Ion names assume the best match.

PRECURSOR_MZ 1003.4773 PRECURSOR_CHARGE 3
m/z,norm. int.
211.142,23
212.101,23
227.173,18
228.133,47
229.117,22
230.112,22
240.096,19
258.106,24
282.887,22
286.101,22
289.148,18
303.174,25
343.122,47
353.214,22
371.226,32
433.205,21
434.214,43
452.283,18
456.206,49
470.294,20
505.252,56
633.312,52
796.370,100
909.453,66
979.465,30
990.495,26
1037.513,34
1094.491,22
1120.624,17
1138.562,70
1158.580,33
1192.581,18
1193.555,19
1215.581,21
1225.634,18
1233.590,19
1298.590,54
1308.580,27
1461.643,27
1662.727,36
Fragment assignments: 212.10 (internal TQ-18) | 227.17 (internal LL) | 230.11 (internal TQ) | 303.17 (y2) | 353.21 (b4-18) | 371.23 (b4) | 433.21 (internal GVFE) | 434.21 (y3) | 452.28 (b5-18) | 470.29 (b5) | 505.25 (y4) | 633.31 (y5) | 796.37 (y6) | 909.45 (y7) | 1037.51 (y8) | 1138.56 (y9) | 1215.58 (b12-18) | 1233.59 (b12) | 1298.59 (y10) | 1461.64 (y11) | 1662.73 (y13)
Sequence: SLLGVFEEDTAAISNYC(+57.02)TQLYQAMQR, probability 99%
PTMs: carbamidomethylation on C17 | Elemental formula: C130H202N34O44S2 | Calculated monoisotopic mass: 3007.4056 Da | Share of listed intensity explained: 61% | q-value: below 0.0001 | Protein match: DCC-interacting protein 13-alpha (APPL1, A0A671X9V0) | Position in protein: 21-46 | Organism: Sparus aurata

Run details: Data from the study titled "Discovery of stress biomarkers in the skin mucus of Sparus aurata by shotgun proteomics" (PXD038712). The specimen is from Sparus aurata. Experimental condition: material: skin mucus; treatment: hypoxia. Digestion protease: trypsin. Source instrument: Q Exactive.